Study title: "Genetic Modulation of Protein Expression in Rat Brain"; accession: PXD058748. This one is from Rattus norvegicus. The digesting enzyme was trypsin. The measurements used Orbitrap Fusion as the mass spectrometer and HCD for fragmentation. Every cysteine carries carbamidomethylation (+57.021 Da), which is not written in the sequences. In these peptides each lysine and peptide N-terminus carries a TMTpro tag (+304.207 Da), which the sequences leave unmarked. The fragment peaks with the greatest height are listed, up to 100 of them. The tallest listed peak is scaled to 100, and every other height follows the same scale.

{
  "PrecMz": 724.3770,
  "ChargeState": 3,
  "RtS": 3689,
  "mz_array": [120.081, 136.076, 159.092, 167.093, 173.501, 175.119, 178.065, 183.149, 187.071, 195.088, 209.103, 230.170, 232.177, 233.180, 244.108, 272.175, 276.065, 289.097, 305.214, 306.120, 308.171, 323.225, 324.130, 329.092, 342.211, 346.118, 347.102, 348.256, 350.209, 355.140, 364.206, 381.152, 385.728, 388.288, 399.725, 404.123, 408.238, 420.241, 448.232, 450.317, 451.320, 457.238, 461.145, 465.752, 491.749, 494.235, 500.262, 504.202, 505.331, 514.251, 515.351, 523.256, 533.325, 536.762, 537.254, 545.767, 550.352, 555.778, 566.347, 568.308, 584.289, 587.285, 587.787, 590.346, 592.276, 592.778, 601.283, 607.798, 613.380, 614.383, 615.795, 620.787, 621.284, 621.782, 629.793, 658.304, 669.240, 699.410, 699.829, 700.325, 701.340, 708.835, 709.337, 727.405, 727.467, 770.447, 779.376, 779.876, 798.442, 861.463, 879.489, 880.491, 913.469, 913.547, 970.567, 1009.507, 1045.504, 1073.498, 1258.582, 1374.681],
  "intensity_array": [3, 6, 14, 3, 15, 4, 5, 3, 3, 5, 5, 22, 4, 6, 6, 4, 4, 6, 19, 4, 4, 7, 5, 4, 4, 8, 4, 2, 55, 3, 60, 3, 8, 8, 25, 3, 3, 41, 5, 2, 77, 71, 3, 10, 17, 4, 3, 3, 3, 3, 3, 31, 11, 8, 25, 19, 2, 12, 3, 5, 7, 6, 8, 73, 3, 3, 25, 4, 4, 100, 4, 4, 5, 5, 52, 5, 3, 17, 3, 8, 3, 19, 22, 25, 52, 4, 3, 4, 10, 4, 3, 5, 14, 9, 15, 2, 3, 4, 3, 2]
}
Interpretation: DLGHADCQGWLYK, 0.99
Elemental formula: C85[13C]14H149N21[15N]4O27S
Monoisotopic mass: 2170.1127 Da
Error: -1.6 ppm
Intensity explained: 68%
Neutral mass: 2170.109 Da
Order not shown by the fragments: none
Matched peaks: 136.076 (imm(Y)) | 159.092 (imm(W)) | 167.093 (int(GH-CO)) | 187.071 (int(AD)) | 195.088 (int(GH)) | 209.103 (int(HA)) | 244.108 (int(GW)) | 276.065 (int(DC)) | 289.097 (int(CQ)) | 305.214 (tag ion) | 308.171 (int(LGH)) | 324.130 (int(HAD)) | 346.118 (int(CQG)) | 347.102 (int(ADC)) | 364.206 (b4++) | 381.152 (int(GHAD)) | 399.725 (b5++) | 404.123 (int(DCQ)) | 420.241 (b1) | 448.232 (b6-H2O++) | 451.320 (y1) | 457.238 (b6++) | 461.145 (int(DCQG)) | 505.331 (a2) | 533.325 (b2) | 537.254 (b7++) | 590.346 (b3) | 592.276 (b8-H2O++) | 592.778 (b8-H2O++ M+1) | 601.283 (b8++) | 614.383 (y2) | 620.787 (b9-H2O++) | 621.284 (b9-NH3++) | 621.782 (b9-NH3++ M+1) | 629.793 (b9++) | 699.410 (a4) | 727.405 (b4) | 727.467 (y3) | 770.447 (a5) | 779.376 (b11++) | 779.876 (b11++ M+1) | 798.442 (b5) | 913.469 (b6) | 913.547 (y4) | 970.567 (y5) | 1045.504 (a7) | 1073.498 (b7) | 1258.582 (b9)